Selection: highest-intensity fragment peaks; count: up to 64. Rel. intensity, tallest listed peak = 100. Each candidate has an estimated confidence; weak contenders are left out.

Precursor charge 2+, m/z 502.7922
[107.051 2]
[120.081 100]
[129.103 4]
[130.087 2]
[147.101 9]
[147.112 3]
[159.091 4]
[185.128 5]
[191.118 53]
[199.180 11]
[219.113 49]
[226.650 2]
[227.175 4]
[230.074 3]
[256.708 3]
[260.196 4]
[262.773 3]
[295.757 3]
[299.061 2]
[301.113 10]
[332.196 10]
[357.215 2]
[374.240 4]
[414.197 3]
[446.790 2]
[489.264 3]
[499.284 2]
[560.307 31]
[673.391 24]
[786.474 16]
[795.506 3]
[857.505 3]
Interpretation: FALLADNLK
Conf.: very strong, 99%
Alternatives: none close
Calculated mass: 1003.5702 Da
Precursor error: -0.4 ppm
Source protein: Peroxiredoxin-2C (PRXIIC, Q9FR35)
Location: 130-138
Species: Oryza sativa
Observed mass: 1003.570 Da
Fragment assignments: 120.081 = imm. F; 129.103 = y1-H2O; 130.087 = y1-NH3; 147.112 = y1; 185.128 = internal AL; 191.118 = a2; 199.180 = internal LL-CO; 219.113 = b2; 227.175 = internal LL; 230.074 = internal DN; 260.196 = y2; 301.113 = internal ADN; 332.196 = b3; 357.215 = y3-NH3; 374.240 = y3; 414.197 = internal LADN; 489.264 = y4; 560.307 = y5; 673.391 = y6; 786.474 = y7; 857.505 = y8

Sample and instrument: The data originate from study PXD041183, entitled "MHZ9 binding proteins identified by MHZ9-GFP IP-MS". The sample was taken from Oryza sativa. Sample conditions: material: etiolated seedlings; treatment: ethylene; dose: 10 μL/L; time: 8 h ethylene, 2-day-old seedlings; extract: GFP-Trap immunoprecipitation. For digestion, trypsin was used. Data were collected on Q Exactive.